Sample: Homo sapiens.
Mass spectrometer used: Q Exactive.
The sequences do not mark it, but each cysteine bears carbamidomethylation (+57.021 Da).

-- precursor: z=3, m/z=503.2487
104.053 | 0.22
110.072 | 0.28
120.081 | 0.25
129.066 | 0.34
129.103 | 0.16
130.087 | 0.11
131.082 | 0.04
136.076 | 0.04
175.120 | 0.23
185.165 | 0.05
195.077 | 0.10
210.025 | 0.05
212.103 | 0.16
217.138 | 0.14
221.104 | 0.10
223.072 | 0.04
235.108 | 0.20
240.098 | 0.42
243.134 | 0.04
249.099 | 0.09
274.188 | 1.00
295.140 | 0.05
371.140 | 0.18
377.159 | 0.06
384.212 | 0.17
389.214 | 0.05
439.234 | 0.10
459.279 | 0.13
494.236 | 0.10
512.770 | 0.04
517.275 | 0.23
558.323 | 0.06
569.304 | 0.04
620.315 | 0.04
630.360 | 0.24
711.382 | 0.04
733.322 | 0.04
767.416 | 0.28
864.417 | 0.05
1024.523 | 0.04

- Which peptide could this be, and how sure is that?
  (-17.03)-QQMLEQHLQDVR
Est. probability: 99%

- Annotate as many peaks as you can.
  274.19 (y2); 240.10 (b2); 767.42 (y6); 110.07 (immonium H); 630.36 (y5); 175.12 (y1); 517.28 (y4); 104.05 (immonium M); 371.14 (b3); 384.21 (y6(2+)); 212.10 (a2); 494.24 (internal HLQD); 439.23 (y7-18(2+)); 389.21 (y3); 569.30 (y9(2+)); 223.07 (b2-17); 243.13 (internal LE); 512.77 (y8(2+)); 1024.52 (y8)

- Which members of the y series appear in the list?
  y1, y2, y3, y4, y5, y6, y8 and y9.

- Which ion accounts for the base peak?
  m/z 274.188 is due to y2, that is, the last 2 residues (VR), charge 1+.

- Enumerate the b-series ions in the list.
  b2 and b3.

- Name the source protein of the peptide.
  Signal transducer and activator of transcription 3 (STAT3, P40763), residues 141 to 152.